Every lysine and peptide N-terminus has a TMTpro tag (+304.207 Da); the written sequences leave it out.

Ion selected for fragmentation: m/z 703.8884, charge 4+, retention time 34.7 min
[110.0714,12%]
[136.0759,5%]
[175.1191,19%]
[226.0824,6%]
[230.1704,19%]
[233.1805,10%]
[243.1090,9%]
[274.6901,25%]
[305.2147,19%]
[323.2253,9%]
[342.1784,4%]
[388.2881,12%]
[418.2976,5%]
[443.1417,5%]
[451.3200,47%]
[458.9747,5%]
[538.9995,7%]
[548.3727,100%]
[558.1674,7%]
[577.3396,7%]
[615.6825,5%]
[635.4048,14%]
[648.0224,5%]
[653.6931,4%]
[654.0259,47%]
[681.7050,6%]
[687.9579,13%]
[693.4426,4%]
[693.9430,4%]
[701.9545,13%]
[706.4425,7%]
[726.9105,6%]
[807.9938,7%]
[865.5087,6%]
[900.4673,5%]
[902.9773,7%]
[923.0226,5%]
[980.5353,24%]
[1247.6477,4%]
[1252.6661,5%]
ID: RKELGPLPDDDDM[Oxidation]ASPK (very strong, 99%)
Mods: oxidation on M13; Calculated mass: 2811.5258 Da; Precursor mass error: -0.5 ppm; Explained intensity: 68%; Backbone bonds with an ion: 9 of 16; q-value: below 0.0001; Taxon: Homo sapiens; Measured neutral mass: 2811.524 Da; Stretches of unproven order: R1-L7, P8-D9
Interpreted peaks:
y2	548.3727
y1	451.3200
b12(3+)	654.0259
y2(2+)	274.6901
b12(2+)	980.5353
cleaved tag	305.2147
y3	635.4048
b7(2+)	701.9545
int(PDDDD)	558.1674
b9(2+)	807.9938
b9(3+)	538.9995
b10(3+)	577.3396
y4	706.4425
b10(2+)	865.5087
b11(3+)	615.6825
b11(2+)	923.0226
int(PDDD)	443.1417
b7-NH3(2+) isotope	693.9430
b7-NH3(2+)	693.4426

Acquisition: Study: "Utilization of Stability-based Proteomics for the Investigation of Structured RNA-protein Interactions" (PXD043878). The analysed material came from Homo sapiens. Recorded for this sample: strain: LNCaP; material: nuclear lysate. Digestion: trypsin. Spectra from Orbitrap Exploris 480, fragmentation method HCD.